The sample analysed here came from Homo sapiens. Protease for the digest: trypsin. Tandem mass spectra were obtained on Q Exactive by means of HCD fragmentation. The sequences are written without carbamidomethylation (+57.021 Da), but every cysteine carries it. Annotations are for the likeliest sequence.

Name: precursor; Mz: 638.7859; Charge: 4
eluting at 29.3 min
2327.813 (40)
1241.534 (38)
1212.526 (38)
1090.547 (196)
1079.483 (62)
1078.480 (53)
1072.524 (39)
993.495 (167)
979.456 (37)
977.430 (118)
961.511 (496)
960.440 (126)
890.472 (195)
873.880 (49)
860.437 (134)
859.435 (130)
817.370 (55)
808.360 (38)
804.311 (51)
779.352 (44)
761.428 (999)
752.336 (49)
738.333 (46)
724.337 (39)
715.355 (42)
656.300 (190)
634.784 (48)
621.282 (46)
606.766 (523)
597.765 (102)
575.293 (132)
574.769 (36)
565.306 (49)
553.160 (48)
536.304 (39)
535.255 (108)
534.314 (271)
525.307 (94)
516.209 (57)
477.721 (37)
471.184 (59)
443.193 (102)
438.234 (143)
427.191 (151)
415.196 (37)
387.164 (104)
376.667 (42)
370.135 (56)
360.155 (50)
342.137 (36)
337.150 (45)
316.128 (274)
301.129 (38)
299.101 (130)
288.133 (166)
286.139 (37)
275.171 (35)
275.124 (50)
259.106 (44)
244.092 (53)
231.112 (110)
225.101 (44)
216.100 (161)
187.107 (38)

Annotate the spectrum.
y2 +QK = 275.17, y3 +Y = 438.23, y4 +H = 575.29, y8 = 977.43, y9 +T = 1078.48, y10 +Y = 1241.53, b2 +[-17.0265]-QF = 259.11, b3 +T = 360.16, b8 = 960.44, b10 +HD = 1212.53, b10++ = 606.77, b11++ +V = 656.30, b15++ = 873.88, b4-H2O = 443.19, b9-H2O = 1079.48, b10-H2O++ = 597.77, b13-H2O++ = 779.35, b14-NH3++ = 808.36, a2 = 231.11, int(DRD) = 387.16

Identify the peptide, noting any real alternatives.
[-17.0265]-QFTTLDRDHDVYTGNCAHYQK
Estimated confidence: 99%

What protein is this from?
Angiopoietin-related protein 2 (ANGPTL2, Q9UKU9), residues 415 to 435.

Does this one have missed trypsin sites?
The peptide has 1, after R7.

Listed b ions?
b2, b3, b8, b10, b11 and b15.

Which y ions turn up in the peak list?
y2, y3, y4, y8, y9 and y10.